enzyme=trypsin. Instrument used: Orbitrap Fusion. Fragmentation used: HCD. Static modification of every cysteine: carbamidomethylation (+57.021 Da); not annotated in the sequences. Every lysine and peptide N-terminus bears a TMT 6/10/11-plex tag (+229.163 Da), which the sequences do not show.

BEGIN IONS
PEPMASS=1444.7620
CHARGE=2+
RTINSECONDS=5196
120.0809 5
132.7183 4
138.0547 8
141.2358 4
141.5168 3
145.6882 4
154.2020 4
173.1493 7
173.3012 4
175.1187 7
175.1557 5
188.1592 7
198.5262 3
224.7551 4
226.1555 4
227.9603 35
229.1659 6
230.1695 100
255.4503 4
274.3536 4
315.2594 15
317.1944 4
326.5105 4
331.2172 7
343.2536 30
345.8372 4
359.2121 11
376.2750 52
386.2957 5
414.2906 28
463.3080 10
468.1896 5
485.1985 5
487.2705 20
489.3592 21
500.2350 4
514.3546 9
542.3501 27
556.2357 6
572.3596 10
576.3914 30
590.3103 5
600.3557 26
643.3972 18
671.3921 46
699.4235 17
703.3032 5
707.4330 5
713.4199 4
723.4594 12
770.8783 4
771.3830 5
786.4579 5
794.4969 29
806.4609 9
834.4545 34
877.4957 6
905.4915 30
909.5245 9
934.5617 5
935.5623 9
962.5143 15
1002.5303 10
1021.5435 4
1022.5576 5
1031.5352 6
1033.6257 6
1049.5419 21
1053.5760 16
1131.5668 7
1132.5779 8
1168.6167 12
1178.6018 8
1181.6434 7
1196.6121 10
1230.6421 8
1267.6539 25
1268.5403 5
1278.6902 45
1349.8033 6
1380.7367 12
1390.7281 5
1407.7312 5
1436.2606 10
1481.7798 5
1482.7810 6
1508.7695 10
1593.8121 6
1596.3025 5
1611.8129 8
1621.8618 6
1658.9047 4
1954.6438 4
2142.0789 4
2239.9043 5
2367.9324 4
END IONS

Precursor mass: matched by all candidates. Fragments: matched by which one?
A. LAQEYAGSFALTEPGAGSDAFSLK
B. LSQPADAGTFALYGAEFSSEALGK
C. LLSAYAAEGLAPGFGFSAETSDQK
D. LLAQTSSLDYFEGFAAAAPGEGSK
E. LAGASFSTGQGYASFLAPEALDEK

The answer is A. Matched b and y ions: 24 for A, 4 for B, 2 for C, 3 for D and 5 for E.

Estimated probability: 99%
Peak assignments: y1 376.2750 | y2 489.3592 | y3 576.3914 | y4 723.4594 | y5 794.4969 | y6 909.5245 | y8 1053.5760 | y10 1181.6434 | y11 1278.6902 | y12 1407.7312 | y13 1508.7695 | y14 1621.8618 | b1 343.2536 | b2 414.2906 | b3 542.3501 | b4 671.3921 | b5 834.4545 | b6 905.4915 | b7 962.5143 | b8 1049.5419 | b9 1196.6121 | b10 1267.6539 | b11 1380.7367 | b12 1481.7798 | b8-18 1031.5352 | b9-18 1178.6018 | b13-17 1593.8121 | a1 315.2594 | a2 386.2957 | a3 514.3546 | a4 643.3972 | a5 806.4609 | a6 877.4957 | a8 1021.5435 | a9 1168.6167 | internal-PGAGSD 485.1985 | imm(F) 120.0809 | cleaved tag 230.1695 | b12 isotope 1482.7810